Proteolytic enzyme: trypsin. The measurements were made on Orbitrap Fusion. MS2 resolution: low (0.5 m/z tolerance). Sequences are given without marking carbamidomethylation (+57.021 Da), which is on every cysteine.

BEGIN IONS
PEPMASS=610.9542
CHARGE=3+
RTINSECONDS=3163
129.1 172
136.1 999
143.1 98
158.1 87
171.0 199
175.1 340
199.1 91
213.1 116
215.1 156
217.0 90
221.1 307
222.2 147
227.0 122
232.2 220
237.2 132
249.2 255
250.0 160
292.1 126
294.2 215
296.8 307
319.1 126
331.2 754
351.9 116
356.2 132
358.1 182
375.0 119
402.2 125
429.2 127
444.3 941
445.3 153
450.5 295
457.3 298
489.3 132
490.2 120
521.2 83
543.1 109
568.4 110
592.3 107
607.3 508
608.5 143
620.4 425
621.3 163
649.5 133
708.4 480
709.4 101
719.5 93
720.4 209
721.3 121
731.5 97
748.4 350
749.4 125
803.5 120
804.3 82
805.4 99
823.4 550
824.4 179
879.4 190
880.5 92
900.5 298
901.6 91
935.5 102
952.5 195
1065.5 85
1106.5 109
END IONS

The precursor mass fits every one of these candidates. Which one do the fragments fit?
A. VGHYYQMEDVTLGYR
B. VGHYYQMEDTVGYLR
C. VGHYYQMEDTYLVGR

Choice C (VGHYYQMEDTYLVGR). Matched b and y ions per candidate: 10 for A, 11 for B and 15 for C.

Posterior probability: 0.99
Fragment matches: 175.1 y1 | 232.2 y2 | 331.2 y3 | 444.3 y4 | 607.3 y5 | 708.4 y6 | 823.4 y7 | 952.5 y8 | 294.2 b3 | 457.3 b4 | 620.4 b5 | 748.4 b6 | 879.4 b7 | 158.1 y1-NH3 | 215.1 y2-NH3 | 935.5 y8-NH3 | 129.1 a2 | 592.3 a5 | 720.4 a6 | 136.1 imm Y | 445.3 y4 iso1 | 608.5 y5 iso1 | 621.3 b5 iso1 | 709.4 y6 iso1 | 749.4 b6 iso1 | 824.4 y7 iso1 | 880.5 b7 iso1